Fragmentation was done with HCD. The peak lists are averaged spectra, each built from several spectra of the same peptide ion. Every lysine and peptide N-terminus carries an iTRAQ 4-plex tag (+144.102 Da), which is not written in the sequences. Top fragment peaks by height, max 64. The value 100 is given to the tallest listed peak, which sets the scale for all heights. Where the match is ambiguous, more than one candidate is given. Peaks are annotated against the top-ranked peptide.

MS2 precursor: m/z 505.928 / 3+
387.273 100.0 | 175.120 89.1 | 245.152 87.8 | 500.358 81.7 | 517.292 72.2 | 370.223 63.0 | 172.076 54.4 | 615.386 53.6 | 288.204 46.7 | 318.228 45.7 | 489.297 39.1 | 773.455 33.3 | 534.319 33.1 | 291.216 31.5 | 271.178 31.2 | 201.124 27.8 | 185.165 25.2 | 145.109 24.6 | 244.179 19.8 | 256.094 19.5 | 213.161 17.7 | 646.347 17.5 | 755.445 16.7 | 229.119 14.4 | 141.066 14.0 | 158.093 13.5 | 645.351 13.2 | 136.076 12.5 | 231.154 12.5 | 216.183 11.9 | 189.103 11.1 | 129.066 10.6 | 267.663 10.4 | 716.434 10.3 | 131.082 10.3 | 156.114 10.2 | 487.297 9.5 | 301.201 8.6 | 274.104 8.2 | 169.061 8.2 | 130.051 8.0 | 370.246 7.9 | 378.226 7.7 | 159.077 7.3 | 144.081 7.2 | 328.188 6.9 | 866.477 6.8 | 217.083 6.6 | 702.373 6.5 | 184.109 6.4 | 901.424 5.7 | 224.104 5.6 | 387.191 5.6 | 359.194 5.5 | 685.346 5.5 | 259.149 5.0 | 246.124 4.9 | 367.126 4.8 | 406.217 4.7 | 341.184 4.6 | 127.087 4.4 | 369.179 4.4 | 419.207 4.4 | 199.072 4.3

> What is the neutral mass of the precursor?
Evaluating 3 × (m/z − 1.00728) gives 1514.762 Da.

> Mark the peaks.
y1 +R = 175.120, y2 +I = 288.204, y3 +V = 387.273, y4 +I = 500.358, y5 +D = 615.386, y6 +T = 716.434, y7 +G = 773.455, b1 +V = 244.179, b2 +G = 301.201, y1-17 = 158.093, y2-17 = 271.178, y3-17 = 370.246, y7-18 = 755.445, y7-18^2 = 378.226, b3-98 = 370.223, b4-98 = 517.292, b5-98 = 645.351, b6-98 = 702.373, a1 = 216.183, internal GT-28 = 131.082, internal GT-18 = 141.066, internal GT = 159.077, internal IV-28 = 185.165, internal TD-18 = 199.072, internal DI-28 = 201.124, internal IV = 213.161, internal TD = 217.083, internal DI = 229.119, internal GTD-18 = 256.094, internal GTD = 274.104, internal DIV = 328.188, internal GTDI = 387.191, cleaved tag = 145.109

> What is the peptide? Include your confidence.
VGS(+79.97)FQGTDIVIR
Match probability: 99%
Close rivals: none